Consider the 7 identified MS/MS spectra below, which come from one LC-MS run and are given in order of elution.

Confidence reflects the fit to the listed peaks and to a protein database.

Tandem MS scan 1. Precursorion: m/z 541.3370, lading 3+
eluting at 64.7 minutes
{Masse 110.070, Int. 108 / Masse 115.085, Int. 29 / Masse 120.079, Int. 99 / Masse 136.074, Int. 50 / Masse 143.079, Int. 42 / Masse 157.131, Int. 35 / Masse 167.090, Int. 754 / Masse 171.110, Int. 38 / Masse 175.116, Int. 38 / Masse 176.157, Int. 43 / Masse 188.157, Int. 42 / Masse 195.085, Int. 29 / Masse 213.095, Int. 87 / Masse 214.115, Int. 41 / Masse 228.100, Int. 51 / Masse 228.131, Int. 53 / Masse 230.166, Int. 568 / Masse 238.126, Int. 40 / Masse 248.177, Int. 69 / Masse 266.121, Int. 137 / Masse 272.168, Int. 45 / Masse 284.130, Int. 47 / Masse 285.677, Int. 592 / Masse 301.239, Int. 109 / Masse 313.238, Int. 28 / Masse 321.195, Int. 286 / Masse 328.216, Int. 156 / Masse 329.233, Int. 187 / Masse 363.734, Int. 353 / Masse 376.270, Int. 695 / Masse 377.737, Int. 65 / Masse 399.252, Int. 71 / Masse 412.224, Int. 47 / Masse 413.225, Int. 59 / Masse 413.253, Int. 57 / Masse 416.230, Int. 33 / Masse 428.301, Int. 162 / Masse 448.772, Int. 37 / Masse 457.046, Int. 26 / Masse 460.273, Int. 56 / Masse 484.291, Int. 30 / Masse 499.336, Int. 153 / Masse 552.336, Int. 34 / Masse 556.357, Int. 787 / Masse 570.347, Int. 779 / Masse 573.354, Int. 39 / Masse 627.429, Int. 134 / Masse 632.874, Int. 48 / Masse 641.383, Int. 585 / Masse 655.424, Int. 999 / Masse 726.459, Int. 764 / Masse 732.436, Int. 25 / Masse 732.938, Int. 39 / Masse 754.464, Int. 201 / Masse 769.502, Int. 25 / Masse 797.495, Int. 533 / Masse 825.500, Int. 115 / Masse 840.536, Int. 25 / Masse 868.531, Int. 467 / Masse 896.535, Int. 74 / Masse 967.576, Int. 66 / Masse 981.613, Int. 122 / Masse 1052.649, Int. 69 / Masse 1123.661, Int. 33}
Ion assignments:
y1 +K[TMT6plex]: 376.270
y2 +H[Carbamidomethyl]: 570.347
y2^2+: 285.677
y3 +A: 641.383
y3^2+: 321.195
y4 +L: 754.464
y4^2+: 377.737
y5 +A: 825.500
y5^2+: 413.253
y6 +A: 896.535
y6^2+: 448.772
y7 +A: 967.576
y7^2+: 484.291
y9 +GV: 1123.661
b1 +[TMT6plex]-V: 329.233
b2 +V: 428.301
b3 +A: 499.336
b4 +G: 556.357
b5 +V: 655.424
b6 +A: 726.459
b7 +A: 797.495
b8 +A: 868.531
b9 +L: 981.613
b10 +A: 1052.649
y2-H2O: 552.336
a1: 301.239
a5: 627.429
a7: 769.502
a8: 840.536
int(AA-CO): 115.085
int(AA): 143.079
int(VA): 171.110
int(AAA): 214.115
int(VAG): 228.131
int(AH[Carbamidomethyl]-CO): 238.126
int(AH[Carbamidomethyl]): 266.121
imm(H): 110.070
tag ion: 230.166
Candidates, best first:
1) [TMT6plex]-VVAGVAAALAH[Carbamidomethyl]K[TMT6plex]: 0.90
Error: -11.7 ppm
Bond coverage: 11 of 11

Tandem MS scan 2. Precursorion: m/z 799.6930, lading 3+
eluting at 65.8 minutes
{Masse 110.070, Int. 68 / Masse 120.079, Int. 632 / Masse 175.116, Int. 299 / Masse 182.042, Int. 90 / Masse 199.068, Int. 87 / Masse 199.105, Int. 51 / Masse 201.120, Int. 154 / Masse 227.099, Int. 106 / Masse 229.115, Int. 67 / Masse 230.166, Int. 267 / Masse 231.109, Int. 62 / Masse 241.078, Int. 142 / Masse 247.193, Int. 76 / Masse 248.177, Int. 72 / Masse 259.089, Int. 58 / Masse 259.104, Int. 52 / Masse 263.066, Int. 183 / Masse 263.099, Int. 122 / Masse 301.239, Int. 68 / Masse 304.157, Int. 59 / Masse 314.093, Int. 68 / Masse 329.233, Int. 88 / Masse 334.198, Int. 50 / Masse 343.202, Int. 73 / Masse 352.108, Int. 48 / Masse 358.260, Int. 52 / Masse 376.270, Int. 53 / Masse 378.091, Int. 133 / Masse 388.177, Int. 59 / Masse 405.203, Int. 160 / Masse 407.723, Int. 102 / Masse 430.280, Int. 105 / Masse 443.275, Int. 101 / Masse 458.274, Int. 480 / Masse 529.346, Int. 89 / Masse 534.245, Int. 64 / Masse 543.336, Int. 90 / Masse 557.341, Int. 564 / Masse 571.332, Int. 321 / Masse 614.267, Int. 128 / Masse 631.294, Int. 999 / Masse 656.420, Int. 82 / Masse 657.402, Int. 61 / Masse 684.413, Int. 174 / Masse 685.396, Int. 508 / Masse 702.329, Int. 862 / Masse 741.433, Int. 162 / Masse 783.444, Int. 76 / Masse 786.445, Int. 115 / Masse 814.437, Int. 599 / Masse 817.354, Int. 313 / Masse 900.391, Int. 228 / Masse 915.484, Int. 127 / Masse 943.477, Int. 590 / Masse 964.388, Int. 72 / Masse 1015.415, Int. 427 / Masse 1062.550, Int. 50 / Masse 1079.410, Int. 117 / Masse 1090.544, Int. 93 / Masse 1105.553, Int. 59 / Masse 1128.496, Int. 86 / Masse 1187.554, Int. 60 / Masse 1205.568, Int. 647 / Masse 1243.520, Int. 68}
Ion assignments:
y1 +R: 175.116
y2 +E: 304.157
y3 +T: 405.203
y4 +E: 534.245
y5 +P: 631.294
y6 +A: 702.329
y7 +D: 817.354
y8 +M[Oxidation]: 964.388
y9 +D: 1079.410
b1 +[TMT6plex]-K[Succinyl]: 458.274
b2 +V: 557.341
b3 +Q: 685.396
b3^2+: 343.202
b4 +E: 814.437
b4^2+: 407.723
b5 +E: 943.477
b6 +F: 1090.544
b7 +D: 1205.568
y3-NH3: 388.177
y5-NH3: 614.267
y8-CH4SO: 900.391
y9-CH4SO: 1015.415
y10-CH4SO: 1128.496
y11-CH4SO: 1243.520
b3-H2O^2+: 334.198
b7-H2O: 1187.554
a1: 430.280
a2: 529.346
a3: 657.402
a4: 786.445
a5: 915.484
a6: 1062.550
int(PE-CO): 199.105
int(DI-CO): 201.120
int(PE): 227.099
int(DI): 229.115
int(EE-H2O): 241.078
int(EE): 259.089
int(DM[Oxidation]): 263.066
int(FD): 263.099
int(DM[Oxidation]D): 378.091
imm(F): 120.079
tag ion: 230.166
Candidates, best first:
1) [TMT6plex]-K[Succinyl]VQEEFDIDM[Oxidation]DAPETER: 0.90
Error: -13.4 ppm
Bond coverage: 16 of 16

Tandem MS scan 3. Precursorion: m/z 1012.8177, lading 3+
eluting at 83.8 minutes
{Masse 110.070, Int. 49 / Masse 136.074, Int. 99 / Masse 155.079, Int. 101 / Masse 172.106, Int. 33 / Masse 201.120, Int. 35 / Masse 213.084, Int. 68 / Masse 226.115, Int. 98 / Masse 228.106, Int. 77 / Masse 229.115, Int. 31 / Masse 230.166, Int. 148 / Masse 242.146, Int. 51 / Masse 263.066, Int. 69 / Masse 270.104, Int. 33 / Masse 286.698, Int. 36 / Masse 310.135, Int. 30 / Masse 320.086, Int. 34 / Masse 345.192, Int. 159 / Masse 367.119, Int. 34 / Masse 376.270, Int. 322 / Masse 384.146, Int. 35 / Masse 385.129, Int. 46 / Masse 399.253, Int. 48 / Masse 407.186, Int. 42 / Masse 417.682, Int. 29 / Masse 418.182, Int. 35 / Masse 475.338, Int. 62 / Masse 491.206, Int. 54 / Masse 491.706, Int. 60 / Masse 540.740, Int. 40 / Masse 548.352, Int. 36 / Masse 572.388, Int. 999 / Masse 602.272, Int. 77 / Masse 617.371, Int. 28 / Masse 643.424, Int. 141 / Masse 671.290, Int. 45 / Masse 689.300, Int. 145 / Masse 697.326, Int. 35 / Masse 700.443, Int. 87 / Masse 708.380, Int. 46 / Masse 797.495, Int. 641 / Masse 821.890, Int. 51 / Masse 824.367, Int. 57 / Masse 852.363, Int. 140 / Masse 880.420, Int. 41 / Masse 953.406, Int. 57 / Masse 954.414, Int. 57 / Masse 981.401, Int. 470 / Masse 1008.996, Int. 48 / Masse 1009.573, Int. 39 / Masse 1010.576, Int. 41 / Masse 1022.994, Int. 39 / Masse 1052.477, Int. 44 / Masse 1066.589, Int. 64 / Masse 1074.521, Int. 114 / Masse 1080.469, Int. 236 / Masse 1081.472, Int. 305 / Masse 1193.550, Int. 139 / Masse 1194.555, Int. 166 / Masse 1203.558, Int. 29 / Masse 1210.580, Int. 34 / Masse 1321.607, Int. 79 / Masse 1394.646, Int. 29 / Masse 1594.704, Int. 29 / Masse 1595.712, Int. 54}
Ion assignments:
y1 +K[TMT6plex]: 376.270
y2 +V: 475.338
y3 +P: 572.388
y3^2+: 286.698
y4 +A: 643.424
y5 +G: 700.443
y6 +P: 797.495
y6^2+: 399.253
y8 +PD: 1009.573
y9 +G: 1066.589
b1 +[TMT6plex]-D: 345.192
b3 +PC[Carbamidomethyl]: 602.272
b4 +S: 689.300
b5 +Y: 852.363
b6 +E: 981.401
b7 +V: 1080.469
b8 +L: 1193.550
b9 +Q: 1321.607
b12 +ASD: 1594.704
b4-H2O: 671.290
a5: 824.367
a6: 953.406
a7: 1052.477
int(GP): 155.079
int(EV-CO): 201.120
int(PD): 213.084
int(PGA): 226.115
int(EV): 229.115
int(LQ): 242.146
int(M[Oxidation]D): 263.066
int(DGP): 270.104
int(PDP): 310.135
int(M[Oxidation]DG): 320.086
int(DGPD): 385.129
imm(Y): 136.074
tag ion: 230.166
a6 iso1: 954.414
y8 iso1: 1010.576
b7 iso1: 1081.472
b8 iso1: 1194.555
b12 iso1: 1595.712
Candidates, best first:
1) [TMT6plex]-DPC[Carbamidomethyl]SYEVLQASDIM[Oxidation]DGPDPGAPVK[TMT6plex] at M+1: 0.99
Bond coverage: 17 of 23
Protein match: Phosphatase and actin regulator 1 (Phactr1, Q2M3X8)

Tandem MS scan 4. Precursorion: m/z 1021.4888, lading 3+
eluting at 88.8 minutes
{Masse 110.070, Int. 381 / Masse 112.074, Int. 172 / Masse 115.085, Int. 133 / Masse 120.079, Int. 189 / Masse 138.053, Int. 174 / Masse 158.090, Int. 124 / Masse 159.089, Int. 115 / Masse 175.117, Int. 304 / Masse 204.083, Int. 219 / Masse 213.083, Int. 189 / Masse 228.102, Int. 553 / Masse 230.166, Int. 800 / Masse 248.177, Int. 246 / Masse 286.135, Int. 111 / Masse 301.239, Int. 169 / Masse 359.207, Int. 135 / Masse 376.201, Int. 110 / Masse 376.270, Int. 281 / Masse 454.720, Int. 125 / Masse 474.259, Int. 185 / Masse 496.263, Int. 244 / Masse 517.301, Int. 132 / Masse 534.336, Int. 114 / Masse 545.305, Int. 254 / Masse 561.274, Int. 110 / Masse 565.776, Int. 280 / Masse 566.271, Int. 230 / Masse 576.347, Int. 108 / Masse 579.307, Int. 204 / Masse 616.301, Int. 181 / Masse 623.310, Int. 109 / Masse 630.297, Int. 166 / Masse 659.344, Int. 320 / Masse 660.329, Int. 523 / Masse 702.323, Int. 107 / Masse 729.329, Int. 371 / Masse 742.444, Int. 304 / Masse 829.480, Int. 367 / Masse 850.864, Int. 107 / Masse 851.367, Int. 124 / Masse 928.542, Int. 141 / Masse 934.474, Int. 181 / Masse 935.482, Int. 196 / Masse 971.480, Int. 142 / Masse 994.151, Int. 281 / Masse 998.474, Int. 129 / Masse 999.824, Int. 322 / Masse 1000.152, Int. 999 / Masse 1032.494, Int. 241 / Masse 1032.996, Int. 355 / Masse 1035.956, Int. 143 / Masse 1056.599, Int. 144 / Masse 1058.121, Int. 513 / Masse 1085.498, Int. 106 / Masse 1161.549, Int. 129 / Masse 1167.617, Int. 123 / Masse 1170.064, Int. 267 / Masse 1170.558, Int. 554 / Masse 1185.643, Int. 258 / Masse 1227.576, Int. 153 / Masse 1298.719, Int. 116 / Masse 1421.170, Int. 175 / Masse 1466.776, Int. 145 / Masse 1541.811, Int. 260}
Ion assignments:
y1 +R: 175.117
y7: 742.444
y8 +S: 829.480
y9 +V: 928.542
y10 +Q: 1056.599
y11 +E: 1185.643
y12 +L: 1298.719
y14 +EN: 1541.811
b3 +[TMT6plex]-VTN[Deamidated]: 545.305
b4 +D: 660.329
b8^2+: 565.776
b9^2+ +E: 630.297
y1-NH3: 158.090
a1: 301.239
parent-CH4SO^3+: 1000.152
tag ion: 230.166
Candidates, best first:
1) [TMT6plex]-VTN[Deamidated]DARENEM[Oxidation]DENLEQVSGIIGNLR: 0.95
Error: -12.4 ppm
Bond coverage: 12 of 24
Protein match: Synaptosomal-associated protein 25 (Snap25, P60879)

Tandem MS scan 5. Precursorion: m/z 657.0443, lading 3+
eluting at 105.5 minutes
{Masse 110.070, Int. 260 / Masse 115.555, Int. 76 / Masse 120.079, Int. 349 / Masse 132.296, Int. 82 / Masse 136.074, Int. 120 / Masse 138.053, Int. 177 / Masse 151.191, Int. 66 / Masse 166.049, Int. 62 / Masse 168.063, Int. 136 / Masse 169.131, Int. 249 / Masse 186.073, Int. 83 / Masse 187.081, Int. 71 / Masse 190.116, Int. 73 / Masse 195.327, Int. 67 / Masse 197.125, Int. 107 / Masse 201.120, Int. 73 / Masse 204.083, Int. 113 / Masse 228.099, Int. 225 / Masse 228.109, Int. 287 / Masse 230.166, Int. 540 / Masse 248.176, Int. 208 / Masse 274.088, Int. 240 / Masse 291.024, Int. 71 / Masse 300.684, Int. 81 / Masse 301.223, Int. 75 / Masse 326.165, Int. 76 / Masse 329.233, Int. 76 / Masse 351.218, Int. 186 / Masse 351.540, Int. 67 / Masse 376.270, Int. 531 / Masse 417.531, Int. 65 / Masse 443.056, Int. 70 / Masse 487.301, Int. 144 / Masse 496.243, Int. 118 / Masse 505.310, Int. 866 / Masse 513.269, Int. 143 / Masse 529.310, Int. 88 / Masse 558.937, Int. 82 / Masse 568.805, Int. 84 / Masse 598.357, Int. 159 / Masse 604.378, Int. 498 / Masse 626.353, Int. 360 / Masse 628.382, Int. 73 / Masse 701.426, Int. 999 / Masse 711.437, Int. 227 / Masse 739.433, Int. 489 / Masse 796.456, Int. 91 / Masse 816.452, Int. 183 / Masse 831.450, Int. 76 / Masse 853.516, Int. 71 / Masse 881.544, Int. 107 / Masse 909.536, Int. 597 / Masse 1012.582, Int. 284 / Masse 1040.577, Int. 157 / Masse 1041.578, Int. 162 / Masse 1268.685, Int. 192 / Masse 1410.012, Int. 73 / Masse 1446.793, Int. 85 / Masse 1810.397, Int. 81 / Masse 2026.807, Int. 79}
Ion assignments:
y1 +K[TMT6plex]: 376.270
y2 +E: 505.310
y3 +V: 604.378
y4 +P: 701.426
y4^2+: 351.218
y5 +D: 816.452
b5: 513.269
b6 +I: 626.353
b7 +L: 739.433
b9 +LG: 909.536
b10 +M: 1040.577
b12 +LD: 1268.685
y2-H2O: 487.301
b5-NH3: 496.243
b14-H2O: 1446.793
a6: 598.357
a7: 711.437
a9: 881.544
a10: 1012.582
int(PV-CO): 169.131
int(PV): 197.125
int(LDP): 326.165
tag ion: 230.166
b10 iso1: 1041.578
Candidates, best first:
1) GRDLAILLGMLDPVEK[TMT6plex]: 0.99
Error: -8.6 ppm
Bond coverage: 10 of 15
Protein match: Peroxiredoxin-6 (Prdx6, O08709)

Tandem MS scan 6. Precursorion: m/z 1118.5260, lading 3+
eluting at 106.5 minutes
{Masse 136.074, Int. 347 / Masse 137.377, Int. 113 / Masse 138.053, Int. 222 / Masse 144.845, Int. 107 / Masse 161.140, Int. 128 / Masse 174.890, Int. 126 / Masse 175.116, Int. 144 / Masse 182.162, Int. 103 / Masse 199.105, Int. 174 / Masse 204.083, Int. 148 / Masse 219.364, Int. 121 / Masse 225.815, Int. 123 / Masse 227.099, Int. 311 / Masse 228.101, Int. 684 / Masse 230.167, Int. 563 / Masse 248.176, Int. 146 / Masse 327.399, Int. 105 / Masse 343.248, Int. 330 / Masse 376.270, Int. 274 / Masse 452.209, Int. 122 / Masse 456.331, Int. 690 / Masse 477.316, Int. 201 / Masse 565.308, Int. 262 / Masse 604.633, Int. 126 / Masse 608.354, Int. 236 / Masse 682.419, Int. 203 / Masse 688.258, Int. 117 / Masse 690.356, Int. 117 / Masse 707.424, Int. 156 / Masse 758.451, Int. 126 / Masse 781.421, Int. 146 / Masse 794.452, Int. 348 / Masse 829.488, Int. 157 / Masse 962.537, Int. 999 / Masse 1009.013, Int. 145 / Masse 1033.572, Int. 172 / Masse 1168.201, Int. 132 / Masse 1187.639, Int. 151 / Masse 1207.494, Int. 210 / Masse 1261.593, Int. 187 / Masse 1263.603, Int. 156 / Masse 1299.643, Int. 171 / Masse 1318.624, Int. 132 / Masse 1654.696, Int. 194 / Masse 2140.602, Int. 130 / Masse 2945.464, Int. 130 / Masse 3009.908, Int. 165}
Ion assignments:
y1 +K[TMT6plex]: 376.270
y2 +T: 477.316
y3 +M: 608.354
y4 +V: 707.424
y5 +S: 794.452
y7 +PA: 962.537
y8 +A: 1033.572
y10 +PG: 1187.639
b1 +[TMT6plex]-L: 343.248
b2 +L: 456.331
b4 +PE: 682.419
b5 +F: 829.488
b9: 1261.593
b12 +YDD: 1654.696
imm(Y): 136.074
tag ion: 230.167
Candidates, best first:
1) [TMT6plex]-LLPEFDDSDYDDVPEEGPGAPASVMTK[TMT6plex] at M+1: 0.90
Bond coverage: 14 of 26
Protein match: Arf-GAP with Rho-GAP domain, ANK repeat and PH domain-containing protein 1 (Arap1, Q4LDD4)

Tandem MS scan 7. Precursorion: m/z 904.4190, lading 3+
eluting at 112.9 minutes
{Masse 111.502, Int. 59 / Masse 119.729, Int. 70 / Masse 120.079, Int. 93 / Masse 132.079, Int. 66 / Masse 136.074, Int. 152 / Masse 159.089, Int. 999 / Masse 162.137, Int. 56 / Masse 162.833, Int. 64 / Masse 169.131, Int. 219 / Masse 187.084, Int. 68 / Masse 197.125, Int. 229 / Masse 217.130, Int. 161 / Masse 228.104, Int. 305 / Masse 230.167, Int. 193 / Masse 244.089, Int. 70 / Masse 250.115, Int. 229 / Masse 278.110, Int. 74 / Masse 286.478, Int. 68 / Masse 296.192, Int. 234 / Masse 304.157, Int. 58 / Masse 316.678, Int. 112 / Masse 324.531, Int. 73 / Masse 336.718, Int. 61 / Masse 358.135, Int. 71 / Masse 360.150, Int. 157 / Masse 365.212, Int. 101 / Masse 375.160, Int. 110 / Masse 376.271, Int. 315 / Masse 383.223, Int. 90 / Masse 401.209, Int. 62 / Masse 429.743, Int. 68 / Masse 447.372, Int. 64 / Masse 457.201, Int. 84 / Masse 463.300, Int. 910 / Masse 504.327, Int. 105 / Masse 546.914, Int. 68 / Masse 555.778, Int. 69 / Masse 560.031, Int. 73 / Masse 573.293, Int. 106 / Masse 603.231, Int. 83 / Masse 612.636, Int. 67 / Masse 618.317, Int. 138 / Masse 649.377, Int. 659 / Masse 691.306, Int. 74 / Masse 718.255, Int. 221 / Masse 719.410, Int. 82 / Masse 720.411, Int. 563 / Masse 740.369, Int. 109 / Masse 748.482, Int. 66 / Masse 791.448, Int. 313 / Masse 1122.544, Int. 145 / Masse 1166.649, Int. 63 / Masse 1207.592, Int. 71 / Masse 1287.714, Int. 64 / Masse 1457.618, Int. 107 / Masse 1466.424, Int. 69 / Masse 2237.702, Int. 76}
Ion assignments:
y1 +K[TMT6plex]: 376.271
y2 +S: 463.300
y3 +W: 649.377
y4 +A: 720.411
y5 +A: 791.448
b2 +NY: 278.110
b3 +P: 375.160
b5 +VV: 573.293
y3-NH3^2+: 316.678
b3-NH3: 358.135
b4-NH3: 457.201
a2: 250.115
int(PV-CO): 169.131
int(PV): 197.125
int(DQ): 244.089
int(PVV): 296.192
int(DPF): 360.150
int(PVVS): 383.223
int(PFDQD): 603.231
int(PFDQDD): 718.255
imm(F): 120.079
imm(Y): 136.074
imm(W): 159.089
tag ion: 230.167
Candidates, best first:
1) NYPVVSIEDPFDQDDWAAWSK[TMT6plex]: 0.90
Error: -14.8 ppm
Bond coverage: 8 of 20
Protein match: Gamma-enolase (Eno2, P17183)

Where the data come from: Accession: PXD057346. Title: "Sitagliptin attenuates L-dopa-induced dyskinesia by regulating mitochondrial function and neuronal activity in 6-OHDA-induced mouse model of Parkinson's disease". Taxonomy: Mus musculus. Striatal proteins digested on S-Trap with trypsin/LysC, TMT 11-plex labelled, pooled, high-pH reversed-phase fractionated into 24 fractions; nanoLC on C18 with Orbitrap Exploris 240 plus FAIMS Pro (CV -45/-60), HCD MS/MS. Sample details: run type: fraction series; material: striatum; mixed conditions: vehicle + L-dopa and sitagliptin + L-dopa; fraction: fraction 09. Enzyme used for proteolysis: trypsin. MS2 spectra: HCD, acquired on Orbitrap Exploris 240.